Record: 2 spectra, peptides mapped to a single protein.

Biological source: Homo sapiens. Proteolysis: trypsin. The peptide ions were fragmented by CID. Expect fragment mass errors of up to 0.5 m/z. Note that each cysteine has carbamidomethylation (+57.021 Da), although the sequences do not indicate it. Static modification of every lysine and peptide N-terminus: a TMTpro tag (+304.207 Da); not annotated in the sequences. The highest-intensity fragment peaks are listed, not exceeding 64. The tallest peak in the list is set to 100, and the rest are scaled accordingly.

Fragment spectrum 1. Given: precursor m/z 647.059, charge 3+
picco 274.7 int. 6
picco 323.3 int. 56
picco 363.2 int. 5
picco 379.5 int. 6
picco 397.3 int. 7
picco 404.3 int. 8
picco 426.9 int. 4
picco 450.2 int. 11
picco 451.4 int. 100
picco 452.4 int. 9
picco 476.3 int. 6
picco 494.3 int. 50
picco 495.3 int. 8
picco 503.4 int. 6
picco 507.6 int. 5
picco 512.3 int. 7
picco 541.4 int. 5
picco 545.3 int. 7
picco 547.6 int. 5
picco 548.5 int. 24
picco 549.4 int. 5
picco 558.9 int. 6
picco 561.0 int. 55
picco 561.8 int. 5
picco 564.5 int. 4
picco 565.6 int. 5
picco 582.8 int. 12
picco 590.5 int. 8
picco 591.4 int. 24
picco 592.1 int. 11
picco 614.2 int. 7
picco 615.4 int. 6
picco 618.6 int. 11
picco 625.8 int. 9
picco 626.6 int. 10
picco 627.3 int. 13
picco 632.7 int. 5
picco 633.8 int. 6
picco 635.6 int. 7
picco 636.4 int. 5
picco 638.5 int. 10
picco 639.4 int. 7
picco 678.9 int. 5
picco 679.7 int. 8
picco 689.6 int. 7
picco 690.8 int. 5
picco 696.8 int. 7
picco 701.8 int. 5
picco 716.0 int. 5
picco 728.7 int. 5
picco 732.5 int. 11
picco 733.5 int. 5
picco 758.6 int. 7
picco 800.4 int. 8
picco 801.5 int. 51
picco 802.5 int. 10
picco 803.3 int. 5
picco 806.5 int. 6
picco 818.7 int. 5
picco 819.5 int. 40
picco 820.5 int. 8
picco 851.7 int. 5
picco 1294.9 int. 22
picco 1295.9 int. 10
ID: VVDNSPPPALPPK, 99%
Annotated peaks: 451.4: y1, 548.5: y2, 323.3: y3(2+), 758.6: y4, 512.3: y7(2+), 561.0: y8(2+), 404.3: b1, 503.4: b2, 618.6: b3, 732.5: b4, 819.5: b5, 507.6: b7(2+), 591.4: b9(2+), 1294.9: b10, 801.5: b5-18, 590.5: a3, 452.4: y1 M+1, 549.4: y2 M+1, 733.5: b4 M+1, 820.5: b5 M+1, 1295.9: b10 M+1

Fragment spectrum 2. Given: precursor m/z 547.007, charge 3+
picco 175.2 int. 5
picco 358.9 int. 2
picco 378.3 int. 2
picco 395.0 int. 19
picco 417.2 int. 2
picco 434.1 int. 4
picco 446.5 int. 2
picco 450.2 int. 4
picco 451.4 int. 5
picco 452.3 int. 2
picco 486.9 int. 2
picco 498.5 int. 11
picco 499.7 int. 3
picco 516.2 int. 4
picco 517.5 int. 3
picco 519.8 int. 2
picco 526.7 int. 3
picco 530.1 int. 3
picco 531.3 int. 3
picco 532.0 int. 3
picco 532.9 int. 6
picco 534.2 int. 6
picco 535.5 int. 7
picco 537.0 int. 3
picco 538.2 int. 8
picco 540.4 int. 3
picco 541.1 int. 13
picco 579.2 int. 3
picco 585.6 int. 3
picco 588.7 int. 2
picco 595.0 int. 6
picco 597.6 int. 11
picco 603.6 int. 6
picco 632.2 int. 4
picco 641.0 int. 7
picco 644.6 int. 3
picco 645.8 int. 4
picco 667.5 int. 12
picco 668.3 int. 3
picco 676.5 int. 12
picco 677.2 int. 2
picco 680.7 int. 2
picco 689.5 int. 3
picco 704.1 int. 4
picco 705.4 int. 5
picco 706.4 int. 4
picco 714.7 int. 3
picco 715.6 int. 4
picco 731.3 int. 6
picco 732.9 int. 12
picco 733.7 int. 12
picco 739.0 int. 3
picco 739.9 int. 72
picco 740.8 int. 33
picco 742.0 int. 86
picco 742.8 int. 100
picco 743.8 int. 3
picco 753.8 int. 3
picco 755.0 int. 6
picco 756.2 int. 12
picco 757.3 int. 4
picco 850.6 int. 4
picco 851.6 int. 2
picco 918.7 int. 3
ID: EKEVVSALR, 98%
Annotated peaks: 175.2: y1, 603.6: y8(2+), 498.5: b3(2+), 597.6: b5(2+), 641.0: b6(2+), 676.5: b7(2+), 732.9: b8(2+), 667.5: b7-18(2+), 541.1: prec-18(3+)

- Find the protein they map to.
  Rap guanine nucleotide exchange factor 1 (RAPGEF1, Q13905).

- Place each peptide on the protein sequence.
  EKEVVSALR (97-105), VVDNSPPPALPPK (277-289).

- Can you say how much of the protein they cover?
  2% (22 of 1077 residues).